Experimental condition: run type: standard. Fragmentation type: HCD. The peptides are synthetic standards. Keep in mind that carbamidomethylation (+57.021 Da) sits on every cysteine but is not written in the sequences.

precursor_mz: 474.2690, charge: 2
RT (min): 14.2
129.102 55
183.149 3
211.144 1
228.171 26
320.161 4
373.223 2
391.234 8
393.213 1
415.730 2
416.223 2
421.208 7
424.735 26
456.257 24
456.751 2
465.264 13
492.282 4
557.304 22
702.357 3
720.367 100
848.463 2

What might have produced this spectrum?
VKYTPSPR
Certainty: 99%
Other candidates: none found

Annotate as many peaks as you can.
720.367 y6, 228.171 b2, 424.735 y7^2, 456.257 y4, 557.304 y5, 465.264 prec-H2O^2, 391.234 b3, 492.282 b4, 702.357 y6-H2O, 415.730 y7-H2O^2, 373.223 b3-H2O, 848.463 y7, 416.223 y7-NH3^2, 211.144 b2-NH3, 393.213 KYT internal

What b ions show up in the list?
b2, b3 and b4.

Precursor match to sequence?
That is an error of -0.2 ppm, since the calculated m/z is 474.2691.